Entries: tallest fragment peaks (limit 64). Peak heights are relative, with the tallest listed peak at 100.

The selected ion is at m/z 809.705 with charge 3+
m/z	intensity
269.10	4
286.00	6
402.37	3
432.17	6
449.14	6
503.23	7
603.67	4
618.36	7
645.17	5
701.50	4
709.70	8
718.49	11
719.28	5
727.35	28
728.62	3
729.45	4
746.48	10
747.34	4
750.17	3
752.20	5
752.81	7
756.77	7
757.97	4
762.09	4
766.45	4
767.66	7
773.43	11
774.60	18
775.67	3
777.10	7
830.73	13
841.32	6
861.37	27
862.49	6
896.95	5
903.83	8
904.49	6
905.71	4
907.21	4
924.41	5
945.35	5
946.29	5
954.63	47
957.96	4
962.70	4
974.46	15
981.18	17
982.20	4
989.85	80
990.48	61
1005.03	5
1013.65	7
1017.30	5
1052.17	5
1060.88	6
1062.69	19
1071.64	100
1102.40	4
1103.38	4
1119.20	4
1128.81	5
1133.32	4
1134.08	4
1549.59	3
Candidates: {"(+57.02)-NNYATM(+15.99)RPDSTEIDQDTINR": 0.75}
What each peak is:
1071.64: y18^2
989.85: y17^2
954.63: y16^2
727.35: b12^2
861.37: y7
1062.69: y18-H2O^2
981.18: y17-H2O^2
974.46: y8
830.73: y14^2
718.49: b12-H2O^2
746.48: y6
903.83: y15^2
618.36: y5
503.23: y4
432.17: b3-NH3
862.49: y7 M+1
286.00: b2
449.14: b3
841.32: b14^2
924.41: b7
269.10: b2-NH3
747.34: y6 M+1
402.37: y3
750.17: b6-H2O
1549.59: b13-NH3

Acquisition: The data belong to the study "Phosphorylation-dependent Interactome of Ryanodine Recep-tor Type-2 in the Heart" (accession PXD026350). Organism: Mus musculus. Experimental condition: material: heart ventricle lysate. Digest: trypsin. The fragmentation method was CID, and the measurements were made on LTQ Orbitrap Discovery. Fragments were measured at unit resolution, so match them within 0.5 m/z.